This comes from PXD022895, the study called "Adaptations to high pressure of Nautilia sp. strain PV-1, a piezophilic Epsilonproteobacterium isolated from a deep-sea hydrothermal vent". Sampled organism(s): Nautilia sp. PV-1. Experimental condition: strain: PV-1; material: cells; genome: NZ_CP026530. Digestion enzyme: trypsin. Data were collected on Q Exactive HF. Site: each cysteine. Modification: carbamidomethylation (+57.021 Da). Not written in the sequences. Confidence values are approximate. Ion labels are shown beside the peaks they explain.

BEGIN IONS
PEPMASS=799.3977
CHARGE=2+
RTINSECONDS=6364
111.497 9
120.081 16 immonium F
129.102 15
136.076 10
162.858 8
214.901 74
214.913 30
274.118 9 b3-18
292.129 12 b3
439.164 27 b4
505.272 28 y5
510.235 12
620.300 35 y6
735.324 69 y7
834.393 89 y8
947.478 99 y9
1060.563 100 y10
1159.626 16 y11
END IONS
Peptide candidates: {"FSGM[Oxidation]VLLVDDSATAR": "confident"}
Elemental formula: C68H112N18O24S; Bonds covered: 8 of 14; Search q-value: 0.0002; From protein: Chemotaxis protein ec 2.7.3 (NAMH_0361, B9L826); Protein positions: 182-196; Stretches of unproven order: F1-G3, S11-R15